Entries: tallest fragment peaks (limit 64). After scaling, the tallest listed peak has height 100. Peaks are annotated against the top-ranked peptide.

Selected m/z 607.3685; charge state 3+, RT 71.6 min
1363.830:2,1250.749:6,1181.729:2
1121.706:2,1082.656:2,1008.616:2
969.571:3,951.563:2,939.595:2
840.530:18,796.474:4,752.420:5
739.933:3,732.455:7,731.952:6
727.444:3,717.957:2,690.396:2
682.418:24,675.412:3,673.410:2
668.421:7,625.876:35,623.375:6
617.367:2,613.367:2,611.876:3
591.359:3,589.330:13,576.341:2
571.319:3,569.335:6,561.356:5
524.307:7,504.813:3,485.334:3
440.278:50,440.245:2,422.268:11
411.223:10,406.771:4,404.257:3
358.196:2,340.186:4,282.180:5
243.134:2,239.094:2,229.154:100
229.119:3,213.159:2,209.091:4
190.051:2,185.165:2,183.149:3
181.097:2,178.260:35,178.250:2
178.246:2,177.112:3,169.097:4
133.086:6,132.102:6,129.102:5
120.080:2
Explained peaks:
m/z 229.15: y2
m/z 625.88: b12 2+
m/z 682.42: b13 2+
m/z 840.53: b8
m/z 411.22: int PALE
m/z 524.31: int PALEL
m/z 732.46: b14 2+ iso1
m/z 731.95: b14 2+
m/z 1250.75: b12
m/z 623.38: int PALELV
m/z 132.10: y1
m/z 561.36: b11 2+
m/z 282.18: b3-NH3
m/z 169.10: int PA
m/z 796.47: b15 2+
m/z 340.19: y3-H2O
m/z 727.44: b7
m/z 504.81: b10 2+
m/z 229.12: int VE
m/z 358.20: y3
m/z 1008.62: b10
m/z 617.37: b12-NH3 2+
m/z 243.13: int LE
m/z 1121.71: b11
m/z 213.16: int VI
m/z 185.17: int VI-CO
m/z 1363.83: b13
m/z 673.41: b13-H2O 2+
Likeliest peptide: KVASKNVIPALELVEPI, very strong, 99%
Modified residues: none; Theoretical neutral mass: 1819.0819 Da; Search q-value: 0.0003; Source protein: Prosaposin (PSAP, P07602); Residues: 286-302; Species: Homo sapiens; Measured neutral mass: 1819.084 Da; Order not fixed by the main ion series: K1-V7, P9-A10

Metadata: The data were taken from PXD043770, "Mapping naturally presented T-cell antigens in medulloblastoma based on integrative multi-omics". Taxonomy: Homo sapiens. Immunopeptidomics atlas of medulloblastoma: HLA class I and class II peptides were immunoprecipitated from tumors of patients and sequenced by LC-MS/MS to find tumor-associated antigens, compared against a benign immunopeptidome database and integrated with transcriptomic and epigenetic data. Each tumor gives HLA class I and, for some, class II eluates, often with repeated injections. Experimental condition: material: brain tumor tissue; clinical group: medulloblastoma; extract: HLA class II immunoprecipitation (Tü39 and L243). Was there a digestion step? No, the peptides were measured without protease treatment. MS/MS on Orbitrap Fusion Lumos, fragmentation by HCD.